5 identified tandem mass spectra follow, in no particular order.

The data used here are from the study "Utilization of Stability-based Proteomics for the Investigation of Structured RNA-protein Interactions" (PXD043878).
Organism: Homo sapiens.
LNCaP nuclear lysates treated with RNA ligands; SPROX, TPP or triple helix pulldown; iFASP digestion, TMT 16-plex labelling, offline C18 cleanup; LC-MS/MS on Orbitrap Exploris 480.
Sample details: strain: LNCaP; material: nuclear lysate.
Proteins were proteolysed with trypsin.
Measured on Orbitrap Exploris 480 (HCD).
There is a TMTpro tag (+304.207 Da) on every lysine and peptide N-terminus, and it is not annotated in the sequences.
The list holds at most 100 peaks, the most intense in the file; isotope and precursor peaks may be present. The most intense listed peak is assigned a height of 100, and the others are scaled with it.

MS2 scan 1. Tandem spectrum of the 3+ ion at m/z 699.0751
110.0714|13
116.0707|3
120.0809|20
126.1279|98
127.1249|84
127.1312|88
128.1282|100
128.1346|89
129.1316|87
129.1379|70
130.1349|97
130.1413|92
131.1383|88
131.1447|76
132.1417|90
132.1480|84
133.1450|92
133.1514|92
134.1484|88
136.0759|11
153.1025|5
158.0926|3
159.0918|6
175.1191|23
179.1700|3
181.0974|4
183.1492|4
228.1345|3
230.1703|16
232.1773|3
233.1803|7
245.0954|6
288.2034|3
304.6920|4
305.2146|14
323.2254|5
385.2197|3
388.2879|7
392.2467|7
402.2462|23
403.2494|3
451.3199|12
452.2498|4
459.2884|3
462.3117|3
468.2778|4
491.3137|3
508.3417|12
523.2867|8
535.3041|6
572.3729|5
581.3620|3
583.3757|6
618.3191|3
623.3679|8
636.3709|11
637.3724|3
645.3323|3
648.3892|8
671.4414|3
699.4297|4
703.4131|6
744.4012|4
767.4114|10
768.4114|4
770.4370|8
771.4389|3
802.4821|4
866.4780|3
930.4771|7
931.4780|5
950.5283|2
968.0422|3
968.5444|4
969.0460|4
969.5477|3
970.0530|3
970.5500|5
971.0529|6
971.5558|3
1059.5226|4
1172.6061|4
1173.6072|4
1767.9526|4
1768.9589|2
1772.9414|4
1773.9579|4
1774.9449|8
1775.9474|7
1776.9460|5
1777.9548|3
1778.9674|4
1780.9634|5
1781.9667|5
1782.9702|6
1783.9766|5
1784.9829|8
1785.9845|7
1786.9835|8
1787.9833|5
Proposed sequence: SVKLEWVQDNIR
Conf.: 0.99
Also possible: nothing close
Peak assignments: tag reporter at 126.1279; tag reporter at 127.1249; tag reporter at 127.1312; tag reporter at 128.1282; tag reporter at 128.1346; tag reporter at 129.1316; tag reporter at 129.1379; tag reporter at 130.1349; tag reporter at 130.1413; tag reporter at 131.1383; tag reporter at 131.1447; tag reporter at 132.1417; tag reporter at 132.1480; tag reporter at 133.1450; tag reporter at 133.1514; tag reporter at 134.1484; y1-NH3 at 158.0926; imm(W) at 159.0918; y1 at 175.1191; y2 at 288.2034; tag ion at 305.2146; y3-NH3 at 385.2197; b1 at 392.2467; y3 at 402.2462; y3 13C at 403.2494; b3(2+) at 462.3117; b2 at 491.3137; b5(2+) at 583.3757; y5 at 645.3323; y6 at 744.4012; y7 at 930.4771; y7 13C at 931.4780; y8 at 1059.5226; y9 at 1172.6061; y9 13C at 1173.6072

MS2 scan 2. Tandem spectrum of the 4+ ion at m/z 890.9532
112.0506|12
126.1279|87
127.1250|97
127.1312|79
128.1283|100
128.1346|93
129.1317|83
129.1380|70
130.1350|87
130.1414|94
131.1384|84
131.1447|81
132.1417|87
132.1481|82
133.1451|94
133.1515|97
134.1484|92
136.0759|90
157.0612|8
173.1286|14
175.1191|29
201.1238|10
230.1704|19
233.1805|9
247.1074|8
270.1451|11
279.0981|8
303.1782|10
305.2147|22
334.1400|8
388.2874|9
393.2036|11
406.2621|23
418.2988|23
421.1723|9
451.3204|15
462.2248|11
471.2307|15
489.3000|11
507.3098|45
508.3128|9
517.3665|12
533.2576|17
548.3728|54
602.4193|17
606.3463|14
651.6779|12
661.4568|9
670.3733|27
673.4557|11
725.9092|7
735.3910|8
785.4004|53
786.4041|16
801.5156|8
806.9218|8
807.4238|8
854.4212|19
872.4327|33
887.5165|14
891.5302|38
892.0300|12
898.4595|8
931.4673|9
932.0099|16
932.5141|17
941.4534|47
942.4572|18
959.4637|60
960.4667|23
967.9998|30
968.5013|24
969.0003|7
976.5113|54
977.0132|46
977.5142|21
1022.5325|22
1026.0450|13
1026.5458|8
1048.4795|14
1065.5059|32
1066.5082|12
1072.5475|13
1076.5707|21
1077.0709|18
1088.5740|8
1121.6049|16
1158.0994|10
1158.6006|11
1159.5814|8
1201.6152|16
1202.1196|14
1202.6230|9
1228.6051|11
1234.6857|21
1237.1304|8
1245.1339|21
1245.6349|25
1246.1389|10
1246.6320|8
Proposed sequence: TTYDSSLSSYTVPLEKDNSEEFRQR
Conf.: 0.99
Also possible: nothing close
Peak assignments: tag reporter at 126.1279; tag reporter at 127.1250; tag reporter at 127.1312; tag reporter at 128.1283; tag reporter at 128.1346; tag reporter at 129.1317; tag reporter at 129.1380; tag reporter at 130.1350; tag reporter at 130.1414; tag reporter at 131.1384; tag reporter at 131.1447; tag reporter at 132.1417; tag reporter at 132.1481; tag reporter at 133.1451; tag reporter at 133.1515; tag reporter at 134.1484; imm(Y) at 136.0759; internal SL-CO at 173.1286; y1 at 175.1191; internal SL at 201.1238; internal YD at 279.0981; y2 at 303.1782; tag ion at 305.2147; b1 at 406.2621; b2-H2O at 489.3000; b2 at 507.3098; b2 13C at 508.3128; y8(2+) at 533.2576; y4 at 606.3463; b3 at 670.3733; y5 at 735.3910; b4 at 785.4004; b4 13C at 786.4041; y10(2+) at 806.9218; y10(2+) 13C at 807.4238; b5-H2O at 854.4212; b5 at 872.4327; internal PLEKD at 887.5165; a6 at 931.4673; b6-H2O at 941.4534; b6-H2O 13C at 942.4572; b6 at 959.4637; b6 13C at 960.4667; y13-NH3(2+) at 967.9998; y13-NH3(2+) 13C at 968.5013; y13-NH3(2+) 13C2 at 969.0003; y13(2+) at 976.5113; y13(2+) 13C at 977.0132; y13(2+) 13C2 at 977.5142; y14(2+) at 1026.0450; y14(2+) 13C at 1026.5458; y8-NH3 at 1048.4795; y8 at 1065.5059; y8 13C at 1066.5082; b7 at 1072.5475; y15(2+) at 1076.5707; y15(2+) 13C at 1077.0709; y16(2+) at 1158.0994; y16(2+) 13C at 1158.6006; b8 at 1159.5814; y17(2+) at 1201.6152; y17(2+) 13C at 1202.1196; y17(2+) 13C2 at 1202.6230; b9-H2O at 1228.6051; y18(2+) at 1245.1339; y18(2+) 13C at 1245.6349; y18(2+) 13C2 at 1246.1389; y18(2+) 13C3 at 1246.6320

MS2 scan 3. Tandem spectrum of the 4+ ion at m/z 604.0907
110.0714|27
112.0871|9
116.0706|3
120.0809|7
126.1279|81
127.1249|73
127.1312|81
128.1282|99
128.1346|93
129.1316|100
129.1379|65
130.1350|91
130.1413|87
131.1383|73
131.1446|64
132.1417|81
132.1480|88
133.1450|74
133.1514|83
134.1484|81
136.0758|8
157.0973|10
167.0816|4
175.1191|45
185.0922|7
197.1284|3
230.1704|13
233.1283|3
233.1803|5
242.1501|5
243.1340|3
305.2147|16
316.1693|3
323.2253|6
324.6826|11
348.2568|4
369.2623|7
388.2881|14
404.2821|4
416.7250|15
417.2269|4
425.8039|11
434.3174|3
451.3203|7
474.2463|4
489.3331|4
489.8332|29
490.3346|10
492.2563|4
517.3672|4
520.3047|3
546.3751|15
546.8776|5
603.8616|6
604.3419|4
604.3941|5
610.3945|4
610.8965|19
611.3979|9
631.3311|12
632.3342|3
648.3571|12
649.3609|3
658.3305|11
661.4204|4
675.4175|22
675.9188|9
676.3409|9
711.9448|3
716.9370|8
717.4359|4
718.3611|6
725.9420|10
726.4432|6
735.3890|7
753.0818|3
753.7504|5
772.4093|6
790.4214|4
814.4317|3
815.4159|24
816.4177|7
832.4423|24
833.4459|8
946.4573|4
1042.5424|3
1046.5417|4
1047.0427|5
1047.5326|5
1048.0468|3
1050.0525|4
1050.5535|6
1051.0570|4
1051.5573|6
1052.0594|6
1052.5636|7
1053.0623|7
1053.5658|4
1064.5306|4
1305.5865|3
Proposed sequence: KLQLEETMPSPYGRR
Conf.: 0.99
Also possible: nothing close
Peak assignments: imm(R-NH3) at 112.0871; tag reporter at 126.1279; tag reporter at 127.1249; tag reporter at 127.1312; tag reporter at 128.1282; tag reporter at 128.1346; tag reporter at 129.1316; tag reporter at 129.1379; tag reporter at 130.1350; tag reporter at 130.1413; tag reporter at 131.1383; tag reporter at 131.1446; tag reporter at 132.1417; tag reporter at 132.1480; tag reporter at 133.1450; tag reporter at 133.1514; tag reporter at 134.1484; imm(Y) at 136.0758; internal PS-CO at 157.0973; internal PS-H2O at 167.0816; y1 at 175.1191; internal PS at 185.0922; internal LQ at 242.1501; internal LE at 243.1340; tag ion at 305.2147; y5-NH3(2+) at 316.1693; y5(2+) at 324.6826; b1(2+) at 369.2623; y7(2+) at 416.7250; y7(2+) 13C at 417.2269; b2(2+) at 425.8039; internal PYGR at 474.2463; b3(2+) at 489.8332; b3(2+) 13C at 490.3346; b4(2+) at 546.3751; b4(2+) 13C at 546.8776; b5(2+) at 610.8965; b5(2+) 13C at 611.3979; y5-NH3 at 631.3311; y5-NH3 13C at 632.3342; y5 at 648.3571; y5 13C at 649.3609; internal PSPYGR at 658.3305; b6(2+) at 675.4175; b6(2+) 13C at 675.9188; b7-H2O(2+) at 716.9370; b7-H2O(2+) 13C at 717.4359; b7(2+) at 725.9420; b7(2+) 13C at 726.4432; y6 at 735.3890; y7-H2O at 814.4317; y7-NH3 at 815.4159; y7-NH3 13C at 816.4177; y7 at 832.4423; y7 13C at 833.4459; y8-NH3 at 946.4573; y9 at 1064.5306; y11-NH3 at 1305.5865

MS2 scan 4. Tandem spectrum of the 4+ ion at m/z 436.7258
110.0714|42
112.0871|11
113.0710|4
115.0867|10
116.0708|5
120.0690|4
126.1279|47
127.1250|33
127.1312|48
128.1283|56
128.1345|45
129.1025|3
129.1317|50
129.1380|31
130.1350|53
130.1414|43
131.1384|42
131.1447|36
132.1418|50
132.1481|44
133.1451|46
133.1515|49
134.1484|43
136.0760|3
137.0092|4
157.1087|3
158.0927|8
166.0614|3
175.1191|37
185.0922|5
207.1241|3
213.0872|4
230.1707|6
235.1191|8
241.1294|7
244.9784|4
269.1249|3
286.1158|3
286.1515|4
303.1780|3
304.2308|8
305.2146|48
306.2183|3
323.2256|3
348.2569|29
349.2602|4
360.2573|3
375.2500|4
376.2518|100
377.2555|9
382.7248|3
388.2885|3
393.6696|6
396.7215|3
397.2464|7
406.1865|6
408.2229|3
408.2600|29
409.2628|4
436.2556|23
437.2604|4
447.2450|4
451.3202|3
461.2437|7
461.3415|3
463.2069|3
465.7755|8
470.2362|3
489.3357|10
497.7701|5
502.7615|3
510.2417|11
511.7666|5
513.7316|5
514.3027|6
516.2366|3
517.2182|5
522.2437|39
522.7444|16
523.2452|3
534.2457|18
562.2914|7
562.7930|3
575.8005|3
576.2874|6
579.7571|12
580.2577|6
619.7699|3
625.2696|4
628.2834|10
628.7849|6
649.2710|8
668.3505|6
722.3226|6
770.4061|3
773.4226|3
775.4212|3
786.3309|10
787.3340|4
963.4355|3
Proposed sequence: AIPDTRHDQCQR
Conf.: 0.99
Also possible: nothing close
Peak assignments: imm(H) at 110.0714; imm(R-NH3) at 112.0871; tag reporter at 126.1279; tag reporter at 127.1250; tag reporter at 127.1312; tag reporter at 128.1283; tag reporter at 128.1345; tag reporter at 129.1317; tag reporter at 129.1380; tag reporter at 130.1350; tag reporter at 130.1414; tag reporter at 131.1384; tag reporter at 131.1447; tag reporter at 132.1418; tag reporter at 132.1481; tag reporter at 133.1451; tag reporter at 133.1515; tag reporter at 134.1484; y1-H2O at 157.1087; y1-NH3 at 158.0927; y1 at 175.1191; internal PD-CO at 185.0922; internal PD at 213.0872; y2-NH3 at 286.1515; y2 at 303.1780; tag ion at 305.2146; tag ion 13C at 306.2183; a1 at 348.2569; a1 13C at 349.2602; b1 at 376.2518; b1 13C at 377.2555; y6(2+) at 393.6696; y3 at 406.1865; a2 at 461.3415; y7-NH3(2+) at 463.2069; internal PDTR at 470.2362; b2 at 489.3357; internal DTRH at 510.2417; y8-NH3(2+) at 513.7316; y4-H2O at 516.2366; y4-NH3 at 517.2182; y8(2+) at 522.2437; y8(2+) 13C at 522.7444; y8(2+) 13C2 at 523.2452; y4 at 534.2457; y9(2+) at 579.7571; y9(2+) 13C at 580.2577; y10-NH3(2+) at 619.7699; y10(2+) at 628.2834; y10(2+) 13C at 628.7849; y5 at 649.2710; internal PDTRHD at 722.3226; y6 at 786.3309; y6 13C at 787.3340

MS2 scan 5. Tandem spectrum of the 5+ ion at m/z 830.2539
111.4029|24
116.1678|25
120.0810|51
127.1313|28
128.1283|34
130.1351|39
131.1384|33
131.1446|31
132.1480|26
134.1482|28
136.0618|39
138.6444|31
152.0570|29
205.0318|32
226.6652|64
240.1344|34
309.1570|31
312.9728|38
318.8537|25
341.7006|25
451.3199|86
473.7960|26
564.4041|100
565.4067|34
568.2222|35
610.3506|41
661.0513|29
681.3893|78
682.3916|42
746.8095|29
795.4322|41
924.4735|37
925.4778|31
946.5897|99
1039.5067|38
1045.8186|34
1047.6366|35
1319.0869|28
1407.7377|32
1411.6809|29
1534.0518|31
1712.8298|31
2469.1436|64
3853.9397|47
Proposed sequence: ASFANEDGQVSPGSLLLAGAIAGMPAASLVTPADVIK
Conf.: 0.90
Also possible: nothing close
Peak assignments: imm(F) at 120.0810; tag reporter at 127.1313; tag reporter at 128.1283; tag reporter at 130.1351; tag reporter at 131.1384; tag reporter at 131.1446; tag reporter at 132.1480; tag reporter at 134.1482; internal PAA at 240.1344; y1 at 451.3199; y6(2+) at 473.7960; y2 at 564.4041; y2 13C at 565.4067; b3 at 610.3506; b4 at 681.3893; b4 13C at 682.3916; b5 at 795.4322; b6 at 924.4735; b6 13C at 925.4778; y6 at 946.5897; b7 at 1039.5067; y7 at 1047.6366